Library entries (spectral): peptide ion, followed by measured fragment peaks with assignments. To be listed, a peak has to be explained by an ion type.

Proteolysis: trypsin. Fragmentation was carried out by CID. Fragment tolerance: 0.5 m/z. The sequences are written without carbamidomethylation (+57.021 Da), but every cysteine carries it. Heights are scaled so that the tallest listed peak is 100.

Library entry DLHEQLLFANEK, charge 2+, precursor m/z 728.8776
348.37 21 b3-H2O
366.28 34 b3
373.25 13 y3-NH3
390.27 26 y3
461.31 47 y4
462.33 18 y4+i
495.28 27 b4
591.34 18 y5-NH3 or b10(2+)
608.22 16 y5
736.43 30 b6
834.55 59 y7
835.50 23 y7+i
849.50 78 b7
850.46 18 b7+i
945.58 28 y8-NH3
962.60 76 y8
963.60 28 y8+i
996.58 31 b8
997.55 14 b8+i
1039.61 12 a9
1067.62 25 b9
1068.62 13 b9+i
1091.59 100 y9
1092.64 49 y9+i
How sure: 0.99

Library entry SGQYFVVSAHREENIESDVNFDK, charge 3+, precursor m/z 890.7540
523.26 9 y4
622.32 29 y5
682.32 9 b6
798.21 26 y13(2+)
800.29 12 y20(3+)
902.29 10 y15(2+)
945.72 91 y16(2+)
953.41 10 y8
994.98 54 y17(2+)
1025.33 30 b18(2+)
1044.81 89 y18(2+)
1066.46 9 y9
1074.82 9 b19(2+)
1118.37 100 y19(2+)
1131.76 10 b20(2+)
1180.59 12 y10
1181.68 11 y10+i
1199.88 66 y20(2+)
1205.32 11 b21(2+)
1262.78 14 b22(2+)
How sure: 0.99

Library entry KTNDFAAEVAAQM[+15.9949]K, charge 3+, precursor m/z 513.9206
282.79 15 y5(2+)
294.22 8 y2
326.23 46 b3-H2O
332.36 18 y6(2+)
339.31 11 b6(2+)
344.20 17 b3
374.59 10 b7(2+)
422.22 21 y3
423.29 8 y3+i
432.41 11 y8(2+)
439.36 13 b8(2+)
524.42 11 b10(2+)
559.90 13 b11(2+)
564.29 100 y5
565.25 26 y5+i
663.34 27 y6
664.43 9 y6+i
677.26 27 b6
678.35 9 b6+i
697.58 10 b13(2+) or y13-H2O(2+)
748.41 19 b7
749.44 9 b7+i
877.40 55 b8
878.42 27 b8+i
976.52 8 b9
How sure: 0.99